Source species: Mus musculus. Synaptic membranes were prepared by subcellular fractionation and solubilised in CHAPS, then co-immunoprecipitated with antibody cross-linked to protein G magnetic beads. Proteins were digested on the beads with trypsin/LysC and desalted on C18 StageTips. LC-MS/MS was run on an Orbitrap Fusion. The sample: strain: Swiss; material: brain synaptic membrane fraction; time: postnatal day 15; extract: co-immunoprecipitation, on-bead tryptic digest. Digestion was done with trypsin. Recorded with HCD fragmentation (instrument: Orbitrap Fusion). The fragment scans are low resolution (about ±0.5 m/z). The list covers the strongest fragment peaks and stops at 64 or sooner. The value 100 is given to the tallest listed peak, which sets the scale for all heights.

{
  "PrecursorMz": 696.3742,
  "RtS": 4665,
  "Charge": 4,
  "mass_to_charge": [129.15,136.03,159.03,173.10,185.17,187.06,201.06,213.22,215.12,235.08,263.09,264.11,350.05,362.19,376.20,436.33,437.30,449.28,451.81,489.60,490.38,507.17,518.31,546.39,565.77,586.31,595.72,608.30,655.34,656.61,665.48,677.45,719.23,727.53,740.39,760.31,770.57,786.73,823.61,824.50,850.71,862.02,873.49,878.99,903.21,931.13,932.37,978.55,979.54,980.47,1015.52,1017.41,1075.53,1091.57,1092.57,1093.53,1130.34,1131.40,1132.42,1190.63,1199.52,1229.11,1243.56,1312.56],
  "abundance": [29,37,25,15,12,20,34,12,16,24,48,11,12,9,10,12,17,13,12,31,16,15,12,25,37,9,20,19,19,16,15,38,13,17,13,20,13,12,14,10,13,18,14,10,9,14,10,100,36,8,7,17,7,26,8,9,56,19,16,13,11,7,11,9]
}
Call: ISNDRLGSGDDISVYVIPLIHGNKLS (prob. 99%)
PTMs: none; Molecular formula: C122H200N34O40; Calculated mass: 2781.4661 Da; Mass error: +0.6 ppm; Matched intensity: 49%; Bonds covered: 13 of 25; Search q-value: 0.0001; From protein: Protein phosphatase 1H (Ppm1h, Q3UYC0); Location: 488-513; Taxon: Mus musculus; Order not shown by the fragments: I1-S2, D4-R5, G7-D10, S13-V14, P18-I20, G22-S26
Fragment ions: [(136.03, "immonium Y"), (173.10, "a2+"), (201.06, "b2+"), (350.05, "b6++"), (489.60, "y9++"), (518.31, "y5+"), (546.39, "y10++"), (565.77, "b11++"), (586.31, "b5+"), (655.34, "y6+"), (677.45, "y12++"), (770.57, "y14++"), (823.61, "y23+++"), (903.21, "b17++"), (978.55, "y9+"), (979.54, "y9+ iso1"), (1015.52, "b10+"), (1091.57, "y10+"), (1092.57, "y10+ iso1"), (1130.34, "b11+"), (1131.40, "b11+ iso1"), (1190.63, "y11+"), (1243.56, "b12+"), (1312.56, "b13-H2O+")]